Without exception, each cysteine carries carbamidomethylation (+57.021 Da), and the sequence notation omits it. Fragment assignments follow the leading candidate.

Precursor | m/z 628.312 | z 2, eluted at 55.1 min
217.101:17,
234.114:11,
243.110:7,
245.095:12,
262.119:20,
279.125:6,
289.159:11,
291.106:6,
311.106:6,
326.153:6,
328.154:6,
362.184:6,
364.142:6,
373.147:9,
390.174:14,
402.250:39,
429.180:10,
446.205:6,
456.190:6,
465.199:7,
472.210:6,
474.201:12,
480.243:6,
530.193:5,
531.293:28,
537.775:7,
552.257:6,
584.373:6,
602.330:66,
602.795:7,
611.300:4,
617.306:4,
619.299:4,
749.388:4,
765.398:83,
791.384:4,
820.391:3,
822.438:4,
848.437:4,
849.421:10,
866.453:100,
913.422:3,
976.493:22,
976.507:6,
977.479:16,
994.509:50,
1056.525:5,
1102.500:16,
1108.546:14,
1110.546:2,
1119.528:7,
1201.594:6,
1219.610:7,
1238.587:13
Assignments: int(NQ) = 243.110; b2-NH3 = 245.095; b2 = 262.119; y2 = 289.159; a3 = 362.184; b3-NH3 = 373.147; b3 = 390.174; y3 = 402.250; int(TYAE) = 465.199; b4-NH3 = 474.201; y4 = 531.293; y5 = 602.330; precursor-H2O++ = 619.299; y6 = 765.398; y7-H2O = 848.437; y7-NH3 = 849.421; y7 = 866.453; y8-H2O = 976.493; y8-NH3 = 977.479; y8 = 994.509; y9 = 1108.546
Assignment: FNQTYAEINR
Confidence: 0.99
Monoisotopic mass: 1254.5993 Da

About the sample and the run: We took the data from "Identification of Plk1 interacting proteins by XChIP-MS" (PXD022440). Sample species: Xenopus laevis. The study asks which chromatin-bound and nuclear proteins interact with Polo-like kinase 1 during unperturbed DNA replication in Xenopus egg extracts. Sperm nuclei replicated in extract for 15 or 60 minutes were cross-linked, their chromatin was sheared, and it was immunoprecipitated with anti-Plk1 or pre-immune control serum before shotgun proteomics. Sample details: material: chromatin immunoprecipitate from sperm nuclei replicated in egg extract; extract: formaldehyde cross-linked chromatin immunoprecipitation, in-gel tryptic digest. Proteolytic enzyme: trypsin. Instrument = TripleTOF 4600.